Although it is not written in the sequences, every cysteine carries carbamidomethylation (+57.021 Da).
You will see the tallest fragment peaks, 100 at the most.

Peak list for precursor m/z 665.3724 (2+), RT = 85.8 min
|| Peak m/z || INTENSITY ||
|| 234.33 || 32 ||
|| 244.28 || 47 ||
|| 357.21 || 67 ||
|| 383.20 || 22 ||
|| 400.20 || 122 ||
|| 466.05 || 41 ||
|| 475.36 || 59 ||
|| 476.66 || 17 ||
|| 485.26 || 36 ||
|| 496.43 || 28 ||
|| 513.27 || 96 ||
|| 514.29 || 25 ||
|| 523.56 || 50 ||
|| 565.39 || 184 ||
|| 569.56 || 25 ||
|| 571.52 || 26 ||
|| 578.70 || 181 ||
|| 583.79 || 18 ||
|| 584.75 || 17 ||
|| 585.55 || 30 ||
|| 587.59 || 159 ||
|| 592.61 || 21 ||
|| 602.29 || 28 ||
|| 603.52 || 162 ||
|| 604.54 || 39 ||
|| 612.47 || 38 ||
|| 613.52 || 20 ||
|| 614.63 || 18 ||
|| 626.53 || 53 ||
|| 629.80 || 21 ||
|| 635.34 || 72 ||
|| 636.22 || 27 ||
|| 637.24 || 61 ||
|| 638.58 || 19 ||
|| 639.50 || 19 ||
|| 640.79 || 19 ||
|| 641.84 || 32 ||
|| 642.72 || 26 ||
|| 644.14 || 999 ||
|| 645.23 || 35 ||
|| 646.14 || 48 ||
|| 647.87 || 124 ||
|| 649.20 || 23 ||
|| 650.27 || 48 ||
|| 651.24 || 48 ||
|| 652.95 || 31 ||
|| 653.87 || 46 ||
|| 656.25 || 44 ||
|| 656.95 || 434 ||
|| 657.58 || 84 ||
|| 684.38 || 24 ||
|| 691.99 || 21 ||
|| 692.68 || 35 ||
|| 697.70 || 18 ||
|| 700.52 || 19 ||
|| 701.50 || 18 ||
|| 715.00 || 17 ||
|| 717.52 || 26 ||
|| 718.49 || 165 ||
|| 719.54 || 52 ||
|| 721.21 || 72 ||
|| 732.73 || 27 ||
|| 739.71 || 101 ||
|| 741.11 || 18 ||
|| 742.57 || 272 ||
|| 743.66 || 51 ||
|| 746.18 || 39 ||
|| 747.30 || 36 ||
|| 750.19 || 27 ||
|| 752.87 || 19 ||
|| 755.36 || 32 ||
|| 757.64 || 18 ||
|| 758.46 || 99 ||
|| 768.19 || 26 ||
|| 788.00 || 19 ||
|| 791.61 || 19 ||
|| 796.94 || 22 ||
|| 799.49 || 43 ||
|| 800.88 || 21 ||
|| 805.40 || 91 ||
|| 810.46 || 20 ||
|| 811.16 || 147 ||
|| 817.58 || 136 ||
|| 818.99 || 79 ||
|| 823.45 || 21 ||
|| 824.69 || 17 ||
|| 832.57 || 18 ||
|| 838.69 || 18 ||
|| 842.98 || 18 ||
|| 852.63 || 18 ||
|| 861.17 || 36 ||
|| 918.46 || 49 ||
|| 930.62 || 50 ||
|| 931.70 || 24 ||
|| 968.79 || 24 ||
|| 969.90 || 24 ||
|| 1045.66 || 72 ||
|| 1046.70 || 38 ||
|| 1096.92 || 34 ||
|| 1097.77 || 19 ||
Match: [Carbamyl]-LQDLVDKLQSK
Conf.: probable, 90%
Mods: carbamylation on the N-terminus | Elemental formula: C57H100N16O20 | Monoisotopic mass: 1328.7300 Da | Error: +0.2 ppm | Explained intensity: 22% | Bond coverage: 8 of 10 | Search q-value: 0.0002 | Protein: Myosin-1 (Myh1, Q5SX40) | Position in protein: 1871-1881 | Taxon: Mus musculus | Neutral mass: 1328.730 Da | Order taken from the database: L8-Q9, S10-K11
Fragment matches: y2 = 234.33; b3-NH3 = 383.20; b3 = 400.20; y4 = 475.36; b4 = 513.27; b4 isotope = 514.29; y10++ = 587.59; y5 = 603.52; y5 isotope = 604.54; b5 = 612.47; b5 isotope = 613.52; y6 = 718.49; y6 isotope = 719.54; y7-H2O = 799.49; y7 = 817.58; y8 = 930.62; y8 isotope = 931.70; y9 = 1045.66; y9 isotope = 1046.70

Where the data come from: The analysed material came from Mus musculus. Experimental condition: strain: C57BL/6J; material: soleus muscle; treatment: hindlimb unloading. Proteins were proteolysed with trypsin. Spectrometer: LTQ Orbitrap Elite. Fragment tolerance: 0.5 m/z.